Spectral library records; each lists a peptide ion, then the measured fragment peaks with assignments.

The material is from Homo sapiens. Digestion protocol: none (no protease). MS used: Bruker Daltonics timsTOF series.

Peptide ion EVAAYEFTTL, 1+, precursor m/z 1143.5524
353.177   30,
371.188   22 = b4,
430.170   21,
431.178   32,
435.183   24,
458.167   21,
463.186   17,
477.181   30,
500.187   28,
502.214   19,
506.258   19 = a5,
508.200   17,
509.208   24,
516.237   21 = b5-H2O,
520.227   16,
534.248   55 = b5,
544.226   17,
553.227   34,
563.250   17,
564.248   36,
571.231   56,
589.223   50,
592.269   32,
594.236   19,
606.216   22,
611.296   25,
618.288   25,
623.231   100,
631.300   17,
635.298   41 = a6,
645.279   19 = b6-H2O,
647.286   19,
656.248   21,
663.291   24 = b6,
665.283   22,
675.291   18,
682.304   17,
711.284   42,
714.260   23,
719.305   23,
724.286   17,
736.308   27,
745.317   17,
748.342   30,
764.343   30,
766.332   28,
769.340   18,
773.359   27 = y6,
782.365   23 = a7,
808.327   16,
810.364   70 = b7,
816.340   18,
849.376   32,
852.346   43,
875.378   24,
893.399   45 = b8-H2O,
903.372   38,
911.404   24 = b8,
914.360   18,
939.372   26,
941.398   22,
977.439   23,
979.470   21,
994.458   23
Match confidence: high

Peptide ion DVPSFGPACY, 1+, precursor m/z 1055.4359
286.148   2,
314.150   5,
329.121   5 = int GPAC,
381.171   3,
387.184   3,
389.179   5 = int PSFG,
399.164   3,
429.173   2,
432.228   2,
437.142   2,
447.178   2,
453.174   23 = y4,
458.196   2,
470.194   2,
473.260   2,
476.192   4,
500.256   9,
504.204   3,
510.196   34 = y5,
522.227   2,
528.237   3 = b5-H2O,
529.265   11,
531.264   2,
539.242   4,
542.206   2,
545.222   2,
555.239   3,
557.266   9 = int PSFGPA,
560.241   5,
565.289   2,
573.228   2,
575.273   3 = a6,
584.306   2,
600.294   4,
603.269   6 = b6,
632.275   3,
642.264   6,
653.302   3,
657.264   12 = y6,
660.274   15,
673.311   3,
716.334   3,
724.344   2,
743.351   4,
744.325   2,
746.307   6,
752.349   3,
759.308   2,
769.386   8,
770.371   2,
771.361   4 = b8,
775.293   3,
786.391   6,
805.342   3,
823.333   11 = y8-H2O,
841.349   100 = y8,
850.371   2,
856.371   6 = b9-H2O,
873.386   2,
874.379   11 = b9,
890.409   2,
906.377   2,
1037.469   4,
1058.566   2
Match confidence: high